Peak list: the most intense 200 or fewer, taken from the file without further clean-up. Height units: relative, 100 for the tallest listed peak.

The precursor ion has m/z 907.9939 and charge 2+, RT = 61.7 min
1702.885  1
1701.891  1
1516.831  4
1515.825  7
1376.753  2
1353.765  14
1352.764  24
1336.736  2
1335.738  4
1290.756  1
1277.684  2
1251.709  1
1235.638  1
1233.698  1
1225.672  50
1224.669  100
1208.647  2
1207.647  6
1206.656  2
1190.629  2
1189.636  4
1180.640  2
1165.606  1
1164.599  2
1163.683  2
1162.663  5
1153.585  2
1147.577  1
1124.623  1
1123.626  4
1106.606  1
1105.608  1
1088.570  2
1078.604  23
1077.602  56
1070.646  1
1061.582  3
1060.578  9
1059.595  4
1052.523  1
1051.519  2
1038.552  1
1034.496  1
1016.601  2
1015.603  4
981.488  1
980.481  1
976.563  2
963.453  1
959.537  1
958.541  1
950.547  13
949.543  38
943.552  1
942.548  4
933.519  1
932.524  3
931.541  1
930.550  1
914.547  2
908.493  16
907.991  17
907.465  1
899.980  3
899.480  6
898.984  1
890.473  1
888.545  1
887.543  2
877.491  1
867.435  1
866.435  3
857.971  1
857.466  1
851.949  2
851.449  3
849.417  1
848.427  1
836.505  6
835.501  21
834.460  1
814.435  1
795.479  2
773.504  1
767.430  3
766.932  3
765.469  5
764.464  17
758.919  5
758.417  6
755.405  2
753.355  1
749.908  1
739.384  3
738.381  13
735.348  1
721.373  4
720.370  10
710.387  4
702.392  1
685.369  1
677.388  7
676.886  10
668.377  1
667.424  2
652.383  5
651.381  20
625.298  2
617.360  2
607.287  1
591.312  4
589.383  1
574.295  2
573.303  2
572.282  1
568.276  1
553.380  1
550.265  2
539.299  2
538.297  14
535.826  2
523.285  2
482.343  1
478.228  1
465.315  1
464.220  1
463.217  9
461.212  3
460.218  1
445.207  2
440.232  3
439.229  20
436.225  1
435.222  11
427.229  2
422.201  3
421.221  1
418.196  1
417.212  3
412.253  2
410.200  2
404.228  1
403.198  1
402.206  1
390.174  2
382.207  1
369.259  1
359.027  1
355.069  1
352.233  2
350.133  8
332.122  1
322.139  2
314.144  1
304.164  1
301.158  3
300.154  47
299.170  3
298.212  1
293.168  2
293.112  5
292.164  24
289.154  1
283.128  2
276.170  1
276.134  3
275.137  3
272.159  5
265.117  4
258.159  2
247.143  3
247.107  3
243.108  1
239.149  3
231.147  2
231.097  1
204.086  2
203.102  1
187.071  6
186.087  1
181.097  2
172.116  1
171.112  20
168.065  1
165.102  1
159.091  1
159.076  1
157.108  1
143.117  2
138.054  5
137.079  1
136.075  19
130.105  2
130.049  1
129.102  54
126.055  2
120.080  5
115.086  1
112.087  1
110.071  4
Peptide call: LGEYKFQNALLVRYT
Certainty: almost certain, 99%
Formula: C85H131N21O23
Explained intensity: 80%
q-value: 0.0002
From protein: Albumin (ALB, P02768)
Protein positions: 422-436
Organism: Homo sapiens
Peak annotations:
  283.128 y2
  439.229 y3
  538.297 y4
  651.381 y5
  764.464 y6
  835.501 y7
  949.543 y8
  1077.602 y9
  1224.669 y10
  1352.764 y11
  676.886 y11++
  1515.825 y12
  758.417 y12++
  1701.891 y14
  851.449 y14++
  171.112 b2
  300.154 b3
  463.217 b4
  591.312 b5
  738.381 b6
  866.435 b7
  980.481 b8
  1051.519 b9
  1164.599 b10
  1277.684 b11
  1376.753 b12
  766.932 b13++
  265.117 y2-H2O
  421.221 y3-H2O
  422.201 y3-NH3
  931.541 y8-H2O
  932.524 y8-NH3
  1059.595 y9-H2O
  1060.578 y9-NH3
  1206.656 y10-H2O
  1207.647 y10-NH3
  1335.738 y11-NH3
  668.377 y11-NH3++
  749.908 y12-NH3++
  445.207 b4-H2O
  573.303 b5-H2O
  720.370 b6-H2O
  848.427 b7-H2O
  849.417 b7-NH3
  963.453 b8-NH3
  1034.496 b9-NH3
  1147.577 b10-NH3
  143.117 a2
  272.159 a3
  435.222 a4
  710.387 a6
  898.984 parent-H2O++
  899.480 parent-NH3++
  907.991 parent++
  159.076 internal-GE-CO
  186.087 internal-NA
  187.071 internal-GE
  243.108 internal-QN
  276.134 internal-FQ
  276.170 internal-KF
  292.164 internal-YK
  293.112 internal-EY
  298.212 internal-ALL
  299.170 internal-NAL
  314.144 internal-QNA
  332.122 internal-GEY-H2O
  350.133 internal-GEY
  369.259 internal-LVR
  390.174 internal-FQN
  404.228 internal-KFQ
  412.253 internal-NALL
  427.229 internal-QNAL
  461.212 internal-FQNA
  478.228 internal-GEYK
  482.343 internal-LLVR
  568.276 internal-EYKF
  112.087 Imm-R-NH3
  120.080 Imm-F
  136.075 Imm-Y
  137.079 Imm-Y isotope
  172.116 b2 isotope
  293.168 internal-YK isotope
  301.158 b3 isotope
  436.225 a4 isotope
  440.232 y3 isotope
  464.220 b4 isotope
  539.299 y4 isotope
  652.383 y5 isotope
  677.388 y11++ isotope
  721.373 b6-H2O isotope
  739.384 b6 isotope
  758.919 y12++ isotope
  765.469 y6 isotope
  767.430 b13++ isotope
  836.505 y7 isotope
  851.949 y14++ isotope
  867.435 b7 isotope
  899.980 parent-NH3++ isotope
  908.493 parent++ isotope
  950.547 y8 isotope
  981.488 b8 isotope
  1052.523 b9 isotope
  1061.582 y9-NH3 isotope
  1078.604 y9 isotope
  1165.606 b10 isotope
  1208.647 y10-NH3 isotope
  1225.672 y10 isotope
  1336.736 y11-NH3 isotope
  1353.765 y11 isotope
  1516.831 y12 isotope
  1702.885 y14 isotope

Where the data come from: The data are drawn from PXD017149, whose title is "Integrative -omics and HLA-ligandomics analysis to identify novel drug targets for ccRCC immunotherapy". Sample source (organism): Homo sapiens. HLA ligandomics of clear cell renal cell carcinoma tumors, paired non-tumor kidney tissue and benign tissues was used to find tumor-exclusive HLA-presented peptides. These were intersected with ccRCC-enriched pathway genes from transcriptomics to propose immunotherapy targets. The sample: material: tumor tissue; clinical group: clear cell renal cell carcinoma; extract: HLA class II peptides (Tü39 and L243 immunoprecipitation). Keep in mind that nobody digested this sample with a protease before measuring it. Setup: LTQ Orbitrap, HCD.